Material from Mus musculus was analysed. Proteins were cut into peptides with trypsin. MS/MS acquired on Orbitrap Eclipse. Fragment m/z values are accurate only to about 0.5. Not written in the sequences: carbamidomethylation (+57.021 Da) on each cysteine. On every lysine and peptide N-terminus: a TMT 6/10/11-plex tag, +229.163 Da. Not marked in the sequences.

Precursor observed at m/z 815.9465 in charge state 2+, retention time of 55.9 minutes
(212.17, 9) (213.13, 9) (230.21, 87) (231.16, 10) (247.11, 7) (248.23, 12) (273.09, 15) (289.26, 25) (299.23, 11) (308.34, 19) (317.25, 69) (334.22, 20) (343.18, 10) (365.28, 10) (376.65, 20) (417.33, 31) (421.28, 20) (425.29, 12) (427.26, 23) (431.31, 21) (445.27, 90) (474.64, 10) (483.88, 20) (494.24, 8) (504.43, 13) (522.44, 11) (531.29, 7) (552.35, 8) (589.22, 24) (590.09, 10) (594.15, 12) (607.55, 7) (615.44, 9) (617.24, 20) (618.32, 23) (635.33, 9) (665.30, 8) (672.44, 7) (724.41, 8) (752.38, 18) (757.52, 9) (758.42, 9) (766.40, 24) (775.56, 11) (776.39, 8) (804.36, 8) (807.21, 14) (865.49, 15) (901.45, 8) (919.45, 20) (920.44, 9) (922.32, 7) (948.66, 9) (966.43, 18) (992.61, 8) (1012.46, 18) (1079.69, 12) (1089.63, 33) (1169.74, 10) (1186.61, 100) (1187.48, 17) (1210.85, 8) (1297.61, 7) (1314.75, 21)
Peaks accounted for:
- y3 +MDR, 421.28
- y4 +M, 552.35
- y5 +L, 665.30
- y6 +T, 766.40
- y8 +LL, 992.61
- y9 +P, 1089.63
- y10 +P, 1186.61
- y10++, 594.15
- y11 +Q, 1314.75
- b1 +S, 317.25
- b2 +Q, 445.27
- b5 +PPL, 752.38
- b6 +L, 865.49
- b8 +TL, 1079.69
- b9 +M, 1210.85
- y11-NH3, 1297.61
- b2-H2O, 427.26
- b7-H2O, 948.66
- a1, 289.26
- a2, 417.33
- a5, 724.41
- p-H2O++, 807.21
- y10 iso1, 1187.48
Top hit: SQPPLLTLMMDR
Confidence: almost certain
Also possible: none found
Modified residues: only the fixed ones | Calculated monoisotopic mass: 1629.8785 Da | Mass error: -0.0 ppm | Protein: Trehalase (Treh, Q9JLT2) | Organism: Mus musculus | Neutral mass: 1629.878 Da | Order taken from the database: M10-R12